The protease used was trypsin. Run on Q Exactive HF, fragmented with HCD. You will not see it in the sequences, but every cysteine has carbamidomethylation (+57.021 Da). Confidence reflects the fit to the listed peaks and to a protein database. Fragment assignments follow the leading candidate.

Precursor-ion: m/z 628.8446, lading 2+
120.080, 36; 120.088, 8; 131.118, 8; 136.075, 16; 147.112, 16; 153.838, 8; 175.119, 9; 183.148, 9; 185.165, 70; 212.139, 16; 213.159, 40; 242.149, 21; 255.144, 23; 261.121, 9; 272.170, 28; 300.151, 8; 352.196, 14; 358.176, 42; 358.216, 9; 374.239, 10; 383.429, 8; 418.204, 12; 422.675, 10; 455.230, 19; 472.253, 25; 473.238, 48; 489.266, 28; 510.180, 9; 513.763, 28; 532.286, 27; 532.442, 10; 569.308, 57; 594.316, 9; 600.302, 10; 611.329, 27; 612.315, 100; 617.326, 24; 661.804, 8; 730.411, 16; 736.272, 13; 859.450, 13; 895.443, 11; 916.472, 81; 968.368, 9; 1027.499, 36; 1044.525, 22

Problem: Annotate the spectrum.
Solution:
- 147.112: y_1 +K
- 374.239: y_3 +QV
- 489.266: y_4 +D
- 617.326: y_5 +Q
- 730.411: y_6 +L
- 859.450: y_7 +E
- 916.472: y_8 +G
- 1044.525: y_9 +Q
- 213.159: b_2 +VL
- 600.302: y_5-NH3
- 1027.499: y_9-NH3
- 513.763: y_9-H2O^2
- 185.165: a_2

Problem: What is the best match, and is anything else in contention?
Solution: VLQGELQDQVK
Reliability: 0.99
Other candidates: -